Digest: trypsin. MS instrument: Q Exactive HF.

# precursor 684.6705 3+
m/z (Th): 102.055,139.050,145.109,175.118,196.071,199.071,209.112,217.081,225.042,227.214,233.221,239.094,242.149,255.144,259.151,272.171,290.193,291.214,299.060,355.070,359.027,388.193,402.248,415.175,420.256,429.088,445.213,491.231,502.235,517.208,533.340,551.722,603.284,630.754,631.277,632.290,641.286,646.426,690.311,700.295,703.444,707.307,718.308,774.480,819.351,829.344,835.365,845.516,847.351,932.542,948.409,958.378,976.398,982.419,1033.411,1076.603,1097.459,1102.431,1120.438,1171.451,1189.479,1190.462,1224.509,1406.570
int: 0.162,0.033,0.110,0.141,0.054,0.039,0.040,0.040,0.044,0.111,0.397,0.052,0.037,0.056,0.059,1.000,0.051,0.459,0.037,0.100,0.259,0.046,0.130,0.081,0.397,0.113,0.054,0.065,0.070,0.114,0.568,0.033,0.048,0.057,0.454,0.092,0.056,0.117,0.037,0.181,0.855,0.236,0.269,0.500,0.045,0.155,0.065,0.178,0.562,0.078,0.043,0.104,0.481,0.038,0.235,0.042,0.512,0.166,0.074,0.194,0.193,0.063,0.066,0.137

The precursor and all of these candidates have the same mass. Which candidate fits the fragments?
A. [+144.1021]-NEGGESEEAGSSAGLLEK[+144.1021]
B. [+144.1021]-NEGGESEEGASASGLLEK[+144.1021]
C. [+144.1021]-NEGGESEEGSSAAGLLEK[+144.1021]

C: [+144.1021]-NEGGESEEGSSAAGLLEK[+144.1021].

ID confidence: secure
Fragment assignments:
102.06  Imm-E
145.11  tag ion
199.07  int ES-H2O
217.08  int ES
242.15  int AGL
259.15  b1
291.21  y1
388.19  b2
402.25  y2-H2O
420.26  y2
445.21  b3
502.24  b4
533.34  y3
603.28  a5
631.28  b5
646.43  y4
690.31  a6
700.30  b6-H2O
703.44  y5
718.31  b6
774.48  y6
819.35  a7
829.34  b7-H2O
845.52  y7
847.35  b7
932.54  y8
958.38  b8-H2O
976.40  b8
1033.41  b9
1076.60  y10
1102.43  b10-H2O
1120.44  b10
1190.46  b11-NH3
1406.57  b14